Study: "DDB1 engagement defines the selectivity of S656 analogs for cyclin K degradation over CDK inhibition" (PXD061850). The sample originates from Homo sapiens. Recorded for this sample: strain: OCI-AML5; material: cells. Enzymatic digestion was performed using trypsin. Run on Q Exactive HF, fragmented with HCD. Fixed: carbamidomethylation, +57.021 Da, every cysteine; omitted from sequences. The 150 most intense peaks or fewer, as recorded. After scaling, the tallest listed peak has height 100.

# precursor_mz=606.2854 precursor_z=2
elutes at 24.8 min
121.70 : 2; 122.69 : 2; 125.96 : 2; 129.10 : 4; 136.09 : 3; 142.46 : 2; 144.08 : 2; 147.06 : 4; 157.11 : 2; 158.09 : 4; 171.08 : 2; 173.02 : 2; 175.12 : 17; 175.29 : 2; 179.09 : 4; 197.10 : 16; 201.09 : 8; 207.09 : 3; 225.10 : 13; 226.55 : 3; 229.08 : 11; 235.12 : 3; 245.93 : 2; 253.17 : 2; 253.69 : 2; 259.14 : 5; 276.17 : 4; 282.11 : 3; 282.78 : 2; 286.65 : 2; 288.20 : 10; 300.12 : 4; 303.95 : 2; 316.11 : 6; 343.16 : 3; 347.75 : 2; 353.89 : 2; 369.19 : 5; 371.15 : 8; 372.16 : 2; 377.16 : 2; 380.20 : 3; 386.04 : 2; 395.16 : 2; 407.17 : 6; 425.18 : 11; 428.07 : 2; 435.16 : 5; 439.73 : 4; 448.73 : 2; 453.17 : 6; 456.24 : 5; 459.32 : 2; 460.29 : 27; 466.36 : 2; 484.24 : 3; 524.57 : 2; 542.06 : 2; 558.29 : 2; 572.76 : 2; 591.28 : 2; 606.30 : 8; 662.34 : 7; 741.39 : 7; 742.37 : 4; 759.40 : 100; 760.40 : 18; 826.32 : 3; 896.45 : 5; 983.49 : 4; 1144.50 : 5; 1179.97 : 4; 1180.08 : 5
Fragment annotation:
- 175.12: y_1
- 276.17: y_2
- 460.29: y_4
- 662.34: y_6
- 759.40: y_7
- 380.20: y_7^2+
- 896.45: y_8
- 448.73: y_8^2+
- 983.49: y_9
- 229.08: b_2
- 316.11: b_3
- 453.17: b_4
- 157.11: y_1-18
- 158.09: y_1-17
- 259.14: y_2-17
- 558.29: y_5-17
- 741.39: y_7-18
- 742.37: y_7-17
- 439.73: y_8-18^2+
- 435.16: b_4-18
- 201.09: a_2
- 425.18: a_4
- 197.10: int. SH-28
- 207.09: int. SH-18
- 225.10: int. SH
- 235.12: int. HP
- 282.11: int. PSD-18
- 300.12: int. PSD
- 371.15: int. PSDA
- 484.24: int. PSDAL
- 372.16: int. PSDA M+1
- 760.40: y_7 M+1
Top hit: (+26)-SDSHPSDALTR - 90%
Share of listed intensity explained: 72% | Bonds covered: 7 of 10 | Protein: Very long-chain specific acyl-CoA dehydrogenase, mitochondrial (ACADVL, P49748) | Location: 52-62 | Protein's organism: Homo sapiens | Precursor neutral mass: 1210.556 Da